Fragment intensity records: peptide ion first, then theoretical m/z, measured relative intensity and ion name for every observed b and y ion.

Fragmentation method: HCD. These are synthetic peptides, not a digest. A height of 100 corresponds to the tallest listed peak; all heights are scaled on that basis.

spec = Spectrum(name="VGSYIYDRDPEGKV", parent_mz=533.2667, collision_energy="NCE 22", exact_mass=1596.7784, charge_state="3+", peaks=[(118.086, 1, "y1"), (157.097, 24, "b2"), (244.129, 8, "b3"), (265.153, 2, "y5++"), (303.203, 4, "y3"), (400.717, 2, "y7++"), (407.193, 3, "b4"), (458.230, 3, "y8++"), (520.277, 4, "b5"), (529.298, 15, "y5"), (535.251, 6, "b9++"), (539.762, 32, "y9++"), (596.304, 32, "y10++"), (648.299, 1, "b11++"), (677.836, 19, "y11++"), (721.352, 57, "y12++"), (740.857, 9, "b13++"), (749.862, 100, "y13++")])

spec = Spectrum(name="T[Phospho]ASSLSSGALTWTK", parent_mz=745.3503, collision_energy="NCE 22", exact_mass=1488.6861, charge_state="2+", peaks=[(147.113, 9, "y1"), (248.160, 14, "y2"), (253.058, 15, "b2"), (340.090, 14, "b3"), (427.122, 5, "b4"), (434.240, 15, "y3"), (535.287, 22, "y4"), (540.207, 9, "b5"), (619.325, 10, "y12++"), (648.372, 9, "y5"), (654.843, 4, "y13++"), (719.409, 7, "y6"), (776.430, 16, "y7"), (863.462, 29, "y8"), (950.494, 100, "y9"), (1063.578, 23, "y10"), (1150.610, 34, "y11"), (1237.642, 14, "y12")])

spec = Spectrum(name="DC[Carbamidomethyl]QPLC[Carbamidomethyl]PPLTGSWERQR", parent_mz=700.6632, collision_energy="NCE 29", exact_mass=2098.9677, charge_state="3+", peaks=[(175.119, 6, "y1"), (276.065, 21, "b2"), (303.178, 2, "y2"), (404.123, 8, "b3"), (459.279, 3, "y3"), (614.260, 2, "b5"), (615.323, 4, "y10++"), (663.849, 45, "y11++"), (743.865, 20, "y12++"), (800.407, 7, "y13++"), (848.933, 100, "y14++"), (912.962, 7, "y15++"), (1326.691, 1, "y11")])

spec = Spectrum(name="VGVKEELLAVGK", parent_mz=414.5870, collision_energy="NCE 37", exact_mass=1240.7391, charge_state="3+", peaks=[(147.113, 20, "y1"), (157.097, 9, "b2"), (204.134, 100, "y2"), (256.166, 2, "b3"), (303.203, 37, "y3"), (374.240, 39, "y4"), (384.261, 3, "b4"), (487.324, 13, "y5"), (493.798, 3, "y9++"), (513.303, 6, "b5"), (600.408, 3, "y6"), (642.346, 18, "b6"), (729.451, 5, "y7"), (755.430, 9, "b7"), (858.493, 7, "y8"), (986.588, 2, "y9")])

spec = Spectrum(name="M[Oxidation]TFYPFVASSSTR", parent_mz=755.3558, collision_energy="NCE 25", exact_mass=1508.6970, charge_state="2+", peaks=[(175.119, 1, "y1"), (249.090, 35, "b2"), (396.159, 30, "b3"), (476.248, 7, "y9++"), (537.263, 5, "y5"), (557.780, 4, "y10++"), (559.222, 14, "b4"), (608.300, 11, "y6"), (707.368, 5, "y7"), (854.437, 4, "y8"), (902.412, 2, "b7"), (951.489, 100, "y9"), (1114.553, 30, "y10"), (1261.621, 17, "y11"), (1362.669, 1, "y12")])

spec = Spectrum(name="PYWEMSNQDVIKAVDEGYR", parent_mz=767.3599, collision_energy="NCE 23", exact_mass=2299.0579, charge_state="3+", peaks=[(261.123, 80, "b2"), (447.203, 20, "b3"), (469.241, 7, "y8++"), (524.246, 33, "y4"), (575.317, 7, "y10++"), (576.245, 33, "b4"), (639.273, 13, "y5"), (707.286, 13, "b5"), (738.342, 13, "y6"), (753.881, 13, "y13++"), (797.397, 53, "y14++"), (809.379, 20, "y7"), (862.917, 47, "y15++"), (888.917, 7, "b15++"), (927.439, 47, "y16++"), (937.474, 13, "y8"), (1020.478, 100, "y17++"), (1102.010, 13, "y18++")])

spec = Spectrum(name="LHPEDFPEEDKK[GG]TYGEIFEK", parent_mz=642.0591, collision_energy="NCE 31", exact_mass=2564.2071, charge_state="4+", peaks=[(147.113, 11, "y1"), (251.150, 100, "b2"), (276.155, 11, "y2"), (296.640, 3, "b5++"), (370.174, 2, "b6++"), (418.701, 4, "b7++"), (423.224, 19, "y3"), (477.246, 2, "b4"), (536.308, 13, "y4"), (592.273, 38, "b5"), (609.632, 44, "y14+++"), (614.814, 3, "y9++"), (658.655, 4, "y15+++"), (665.350, 7, "y5"), (678.862, 7, "y10++"), (722.372, 32, "y6"), (736.375, 14, "y11++"), (739.341, 63, "b6"), (772.362, 61, "y18+++"), (800.896, 27, "y12++"), (818.048, 2, "y19+++"), (840.897, 5, "b13++"), (865.418, 33, "y13++"), (885.435, 21, "y7"), (913.944, 66, "y14++"), (965.436, 4, "b8"), (986.483, 14, "y8"), (987.478, 18, "y15++"), (1044.992, 15, "y16++"), (1109.513, 9, "y17++"), (1228.621, 5, "y9")])

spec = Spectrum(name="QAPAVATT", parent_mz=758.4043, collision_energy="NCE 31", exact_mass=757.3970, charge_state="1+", peaks=[(200.103, 27, "b2"), (221.113, 14, "y2"), (297.156, 23, "b3"), (368.193, 28, "b4"), (467.261, 50, "b5"), (538.298, 35, "b6"), (559.309, 100, "y6"), (639.346, 10, "b7")])